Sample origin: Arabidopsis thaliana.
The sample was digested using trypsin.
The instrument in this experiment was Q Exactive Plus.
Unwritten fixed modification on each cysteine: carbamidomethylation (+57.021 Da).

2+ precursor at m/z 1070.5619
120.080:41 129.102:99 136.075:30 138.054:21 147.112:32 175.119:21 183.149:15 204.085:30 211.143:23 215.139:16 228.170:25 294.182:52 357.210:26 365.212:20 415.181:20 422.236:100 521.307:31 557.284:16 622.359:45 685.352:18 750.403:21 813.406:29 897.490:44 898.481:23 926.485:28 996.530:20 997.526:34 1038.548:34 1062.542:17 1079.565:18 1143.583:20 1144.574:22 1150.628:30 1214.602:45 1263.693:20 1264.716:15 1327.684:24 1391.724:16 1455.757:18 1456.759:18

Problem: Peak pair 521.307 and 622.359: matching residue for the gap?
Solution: Observed difference: 101.052. Matching residue: threonine (T). Residue mass: 101.048.

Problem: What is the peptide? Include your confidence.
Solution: VKEEAQQLAM[Oxidation]VFQTVGAFK (secure)

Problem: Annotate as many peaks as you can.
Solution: imm(F) 120.08 | y_1-H2O 129.10 | y_1 147.11 | b_2-NH3 211.14 | b_2 228.17 | y_2 294.18 | b_3 357.21 | y_3 365.21 | y_4 422.24 | y_5 521.31 | b_5 557.28 | y_6 622.36 | b_6 685.35 | y_7 750.40 | b_7 813.41 | y_8 897.49 | b_8 926.49 | y_9 996.53 | b_9 997.53 | prec-CH4SO^2 1038.55 | y_10 1143.58 | b_10 1144.57 | y_11 1214.60 | y_12 1327.68 | y_13 1455.76 | y_13 13C 1456.76

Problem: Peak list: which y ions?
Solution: y1, y2, y3, y4, y5, y6, y7, y8, y9, y10, y11, y12 and y13.

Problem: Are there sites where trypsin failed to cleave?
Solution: 1 in total, after K2.

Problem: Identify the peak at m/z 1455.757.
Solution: The ion at m/z 1455.757 is y_13, corresponding to the last 13 residues (QLAMVFQTVGAFK), charge 1+.